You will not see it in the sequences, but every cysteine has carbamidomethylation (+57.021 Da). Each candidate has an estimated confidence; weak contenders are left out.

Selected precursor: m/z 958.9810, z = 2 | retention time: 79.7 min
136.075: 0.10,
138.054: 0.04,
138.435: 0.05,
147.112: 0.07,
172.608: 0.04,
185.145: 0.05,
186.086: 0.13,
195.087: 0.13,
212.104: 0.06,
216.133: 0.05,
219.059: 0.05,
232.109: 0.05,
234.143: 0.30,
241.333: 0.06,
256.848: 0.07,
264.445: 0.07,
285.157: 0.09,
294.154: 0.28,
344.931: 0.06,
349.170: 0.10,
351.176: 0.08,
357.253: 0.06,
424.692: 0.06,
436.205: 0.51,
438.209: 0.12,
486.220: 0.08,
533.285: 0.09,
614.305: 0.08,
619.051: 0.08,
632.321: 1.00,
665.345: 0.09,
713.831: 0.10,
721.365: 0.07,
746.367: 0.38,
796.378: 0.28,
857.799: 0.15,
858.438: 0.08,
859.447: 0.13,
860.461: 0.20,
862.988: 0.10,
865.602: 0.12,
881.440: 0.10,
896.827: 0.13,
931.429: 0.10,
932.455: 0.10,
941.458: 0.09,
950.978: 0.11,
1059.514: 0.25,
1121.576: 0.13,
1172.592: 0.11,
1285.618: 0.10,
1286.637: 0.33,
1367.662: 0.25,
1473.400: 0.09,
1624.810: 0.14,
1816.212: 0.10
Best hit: VGHGSLNMYVLNPVSDSK
Confidence in the match: firm, 99%
Modified residues: none
Elemental formula: C83H133N23O27S
Calculated mass: 1915.9462 Da
Matched intensity: 52%
Taxon: Mytilus edulis
Order not fixed by the main ion series: V1-H3, L6-M8, Y9-V10, P13-V14
Peak identities: Y immonium (136.075), y1 (147.112), int GH (195.087), int NP (212.104), y2-H2O (216.133), y2 (234.143), b3 (294.154), y3 (349.170), b4 (351.176), y4 (436.205), b5 (438.209), int PVSDS (486.220), b6-H2O (533.285), y6-H2O (614.305), y6 (632.321), y7 (746.367), b8 (796.378), y8 (859.447), y10 (1121.576), b12 (1285.618)

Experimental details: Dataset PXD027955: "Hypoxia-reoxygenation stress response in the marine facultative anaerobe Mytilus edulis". The analysed material came from Mytilus edulis. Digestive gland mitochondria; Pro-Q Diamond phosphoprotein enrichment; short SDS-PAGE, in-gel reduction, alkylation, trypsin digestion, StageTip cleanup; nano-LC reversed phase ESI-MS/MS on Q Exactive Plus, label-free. Conditions of this sample: material: digestive gland mitochondria; extract: phosphoprotein enrichment; treatment: normoxic control. The protein sample was treated with trypsin for digestion.